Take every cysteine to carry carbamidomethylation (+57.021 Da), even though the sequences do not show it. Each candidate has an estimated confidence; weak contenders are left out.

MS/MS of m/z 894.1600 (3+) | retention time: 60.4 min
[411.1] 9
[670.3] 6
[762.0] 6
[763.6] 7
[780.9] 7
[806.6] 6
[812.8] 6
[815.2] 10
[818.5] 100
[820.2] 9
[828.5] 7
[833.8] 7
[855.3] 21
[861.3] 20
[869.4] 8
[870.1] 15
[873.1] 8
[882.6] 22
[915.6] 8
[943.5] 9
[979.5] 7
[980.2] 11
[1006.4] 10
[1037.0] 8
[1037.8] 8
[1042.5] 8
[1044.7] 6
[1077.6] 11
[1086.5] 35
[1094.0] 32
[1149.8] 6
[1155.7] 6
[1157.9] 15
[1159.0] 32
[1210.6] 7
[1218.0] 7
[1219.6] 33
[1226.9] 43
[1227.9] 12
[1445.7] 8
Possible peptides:
- CSYVPTKPIKHTIIVSWGGVNVPK: strong
Mods: only the fixed ones; Molecular formula: C124H198N32O32S; Precursor error: +0.4 ppm; Intensity explained: 43%; Protein: Filamin-C (Flnc, Q8VHX6); Position in protein: 729-752; Protein's organism: Mus musculus; Measured neutral mass: 2679.458 Da; Residues the ladder does not order: C1-Y3, P5-I13, S16-W17, G18-V22, P23-K24
Matched peaks: b(3) (411.1), y(7) (670.3), b(13)(2+) (763.6), y(15)(2+) or b(7)-H2O (818.5), b(14)(2+) (820.2), b(15)(2+) (869.4), b(8)-H2O (915.6), y(9) (943.5), b(17)(2+) (1006.4), y(10) (1042.5), y(20)-NH3(2+) or y(20)-H2O(2+) (1077.6), y(20)(2+) (1086.5), y(11) (1155.7), b(22)(2+) (1219.6)

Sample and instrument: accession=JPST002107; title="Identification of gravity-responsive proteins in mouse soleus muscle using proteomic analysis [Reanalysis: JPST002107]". Sample species: Mus musculus. Experimental condition: strain: C57BL/6J; material: soleus muscle; treatment: hindlimb unloading. Enzyme: trypsin. Which instrument? LTQ Orbitrap Elite. Fragment tolerance: 0.5 m/z.